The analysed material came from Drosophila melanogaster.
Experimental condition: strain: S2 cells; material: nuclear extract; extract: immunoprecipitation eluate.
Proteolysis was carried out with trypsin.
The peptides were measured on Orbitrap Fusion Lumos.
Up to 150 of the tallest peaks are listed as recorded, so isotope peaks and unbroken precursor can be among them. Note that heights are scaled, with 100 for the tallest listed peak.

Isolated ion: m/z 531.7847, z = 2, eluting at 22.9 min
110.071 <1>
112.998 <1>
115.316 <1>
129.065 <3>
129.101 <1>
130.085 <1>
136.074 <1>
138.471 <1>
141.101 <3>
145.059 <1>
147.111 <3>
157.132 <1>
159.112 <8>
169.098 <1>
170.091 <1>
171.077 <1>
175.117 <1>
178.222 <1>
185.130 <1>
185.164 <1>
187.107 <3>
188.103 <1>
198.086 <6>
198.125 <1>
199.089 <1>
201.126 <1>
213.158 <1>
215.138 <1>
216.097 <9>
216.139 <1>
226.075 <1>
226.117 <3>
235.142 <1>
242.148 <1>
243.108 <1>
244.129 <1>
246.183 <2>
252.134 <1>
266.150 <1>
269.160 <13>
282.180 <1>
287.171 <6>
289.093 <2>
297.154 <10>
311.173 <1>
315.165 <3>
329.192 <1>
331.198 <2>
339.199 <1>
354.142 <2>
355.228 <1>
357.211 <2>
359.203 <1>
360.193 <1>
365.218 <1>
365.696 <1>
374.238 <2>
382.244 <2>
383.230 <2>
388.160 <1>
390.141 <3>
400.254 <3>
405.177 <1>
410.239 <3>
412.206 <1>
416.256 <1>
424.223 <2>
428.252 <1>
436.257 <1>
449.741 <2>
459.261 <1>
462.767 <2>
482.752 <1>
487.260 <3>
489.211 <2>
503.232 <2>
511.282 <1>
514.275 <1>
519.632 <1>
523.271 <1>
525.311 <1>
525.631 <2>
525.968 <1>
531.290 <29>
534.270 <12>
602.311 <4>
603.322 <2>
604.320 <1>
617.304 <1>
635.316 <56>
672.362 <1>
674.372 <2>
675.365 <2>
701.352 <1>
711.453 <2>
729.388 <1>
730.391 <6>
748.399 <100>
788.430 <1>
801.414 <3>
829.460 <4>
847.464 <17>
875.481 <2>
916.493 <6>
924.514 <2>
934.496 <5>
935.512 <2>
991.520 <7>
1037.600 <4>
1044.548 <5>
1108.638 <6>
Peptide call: AGSVLTC(+57.02)QVK - confident
Mods: carbamidomethylation on C7 | Molecular formula: C44H79N13O15S | Calculated mass: 1061.5539 Da | Mass error: +0.9 ppm | Intensity explained: 70% | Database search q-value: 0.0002 | Species: Drosophila melanogaster | Order not shown by the fragments: none
Assigned peaks: 748.399 y6, 635.316 y5, 847.464 y7, 534.270 y4, 297.154 b4-H2O, 216.097 b3, 159.112 int(SV-CO), 991.520 y9, 730.391 y6-H2O, 198.086 b3-H2O, 916.493 y8-H2O, 287.171 a4, 934.496 y8, 829.460 y7-H2O, 147.111 y1, 315.165 b4, 187.107 int(SV), 400.254 a5, 129.065 b2, 226.117 int(GSV-H2O), 390.141 int(TC(+57.02)Q), 487.260 y9-H2O(2+), 410.239 b5-H2O, 374.238 y3, 357.211 y3-NH3, 489.211 int(TC(+57.02)QV), 289.093 int(C(+57.02)Q), 246.183 y2, 129.101 y1-H2O, 365.696 y6-H2O(2+), 213.158 int(VL), 130.085 y1-NH3, 185.164 int(VL-CO), 428.252 b5, 215.138 int(LT), 617.304 y5-H2O, 511.282 b6-H2O, 145.059 int(GS), 244.129 int(GSV), 169.098 int(SV-H2O), 188.103 a3, 216.139 int(LT) isotope, 199.089 b3-H2O isotope, 523.271 precursor-NH3(2+)